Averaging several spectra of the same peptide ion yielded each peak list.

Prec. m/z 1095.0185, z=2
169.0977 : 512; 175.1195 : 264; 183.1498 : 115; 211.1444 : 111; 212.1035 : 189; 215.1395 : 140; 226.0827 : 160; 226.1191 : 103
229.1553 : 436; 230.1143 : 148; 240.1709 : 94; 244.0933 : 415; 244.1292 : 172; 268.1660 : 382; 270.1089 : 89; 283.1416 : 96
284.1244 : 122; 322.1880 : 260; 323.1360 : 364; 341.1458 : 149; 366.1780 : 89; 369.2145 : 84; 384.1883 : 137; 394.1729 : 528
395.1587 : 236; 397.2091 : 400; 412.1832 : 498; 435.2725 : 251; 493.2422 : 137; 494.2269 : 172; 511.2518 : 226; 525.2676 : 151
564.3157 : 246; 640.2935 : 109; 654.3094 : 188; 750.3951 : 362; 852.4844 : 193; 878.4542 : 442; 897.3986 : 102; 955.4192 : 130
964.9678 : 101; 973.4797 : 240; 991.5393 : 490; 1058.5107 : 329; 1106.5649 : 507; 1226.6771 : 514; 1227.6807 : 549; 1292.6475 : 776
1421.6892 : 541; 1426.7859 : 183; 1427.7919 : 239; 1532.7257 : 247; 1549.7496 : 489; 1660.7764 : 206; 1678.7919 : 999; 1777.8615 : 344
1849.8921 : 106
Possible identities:
1. ENPAVEQEWDIQWEIFR, very strong
Mods: none
Calculated mass: 2188.0225 Da
Share of listed intensity explained: 75%
Ion assignments: y1 = 175.12, y2 = 322.19, y3 = 435.27, y4 = 564.32, y5 = 750.40, y6 = 878.45, y7 = 991.54, y8 = 1106.56, y9 = 1292.65, y10 = 1421.69, y11 = 1549.75, y12 = 1678.79, y13 = 1777.86, y15^2+ = 973.48, b2 = 244.09, b3 = 341.15, b4 = 412.18, b5 = 511.25, b6 = 640.29, b8 = 897.40, y11-NH3 = 1532.73, y12-H2O = 1660.78, y15-NH3^2+ = 964.97, b2-H2O = 226.08, b3-H2O = 323.14, b4-H2O = 394.17, b4-NH3 = 395.16, b5-H2O = 493.24, b5-NH3 = 494.23, a4 = 384.19, PA internal = 169.10, NP internal = 212.10, PAV internal = 268.17, NPA internal = 283.14, PAVE internal = 397.21, PAVEQ internal = 525.27, PAVEQE internal = 654.31

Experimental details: The sample was obtained from Escherichia coli. Ions fragmented via HCD.